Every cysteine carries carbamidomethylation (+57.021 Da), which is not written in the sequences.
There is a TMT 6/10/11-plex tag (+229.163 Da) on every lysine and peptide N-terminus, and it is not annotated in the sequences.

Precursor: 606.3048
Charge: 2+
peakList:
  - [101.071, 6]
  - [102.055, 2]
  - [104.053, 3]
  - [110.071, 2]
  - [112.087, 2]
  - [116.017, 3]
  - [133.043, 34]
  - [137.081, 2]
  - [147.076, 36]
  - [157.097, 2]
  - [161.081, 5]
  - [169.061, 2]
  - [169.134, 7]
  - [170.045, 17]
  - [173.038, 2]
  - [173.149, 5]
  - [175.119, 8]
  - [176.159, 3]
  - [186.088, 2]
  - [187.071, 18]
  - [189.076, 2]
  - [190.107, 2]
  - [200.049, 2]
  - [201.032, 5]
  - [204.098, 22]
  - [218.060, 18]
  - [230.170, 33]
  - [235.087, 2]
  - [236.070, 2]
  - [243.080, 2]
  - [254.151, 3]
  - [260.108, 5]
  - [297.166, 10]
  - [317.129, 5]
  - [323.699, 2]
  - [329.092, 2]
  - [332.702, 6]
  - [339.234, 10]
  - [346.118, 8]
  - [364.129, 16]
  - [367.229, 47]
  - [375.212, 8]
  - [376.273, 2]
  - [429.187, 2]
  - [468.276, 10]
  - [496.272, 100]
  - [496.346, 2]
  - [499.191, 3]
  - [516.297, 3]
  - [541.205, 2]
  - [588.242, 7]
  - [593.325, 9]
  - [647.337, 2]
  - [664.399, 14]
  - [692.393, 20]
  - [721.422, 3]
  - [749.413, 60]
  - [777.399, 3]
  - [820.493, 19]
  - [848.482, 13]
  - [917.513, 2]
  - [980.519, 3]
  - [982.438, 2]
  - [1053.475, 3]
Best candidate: HEPVGVCGQ
Confidence: 0.99
Modified residues: only the fixed ones | Formula: C48[13C]4H83N14[15N]O16S | Calculated mass: 1210.5967 Da | Error: -1.4 ppm | Cleavages seen: 8 of 8 | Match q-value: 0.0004
Marked peaks: 101.071 -> immonium Q, 102.055 -> immonium E, 110.071 -> immonium H, 133.043 -> immonium C(cam), 147.076 -> y1, 157.097 -> int. VG, 186.088 -> y2-H2O, 187.071 -> y2-NH3, 204.098 -> y2, 218.060 -> int. CG, 230.170 -> tag ion, 254.151 -> int. PVG, 260.108 -> int. VC, 317.129 -> int. GVC, 339.234 -> a1, 346.118 -> y3-H2O, 364.129 -> y3, 367.229 -> b1, 375.212 -> b5++, 468.276 -> a2, 496.272 -> b2, 593.325 -> b3, 664.399 -> a4, 692.393 -> b4, 721.422 -> a5, 749.413 -> b5, 820.493 -> a6, 848.482 -> b6

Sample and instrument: Sample species: Homo sapiens. Lysate mix (HEK293, K-562, placenta, HepG2) incubated with kinobeads and inhibitor dose series (30 uM start, 5-fold dilution); TMT labelled, no offline fractionation, Orbitrap LC-MS/MS. Experimental condition: material: lysate mix of HEK293, K-562, HepG2 cells and placenta; method: kinobeads pull-down, TMT labelled. Protease: trypsin.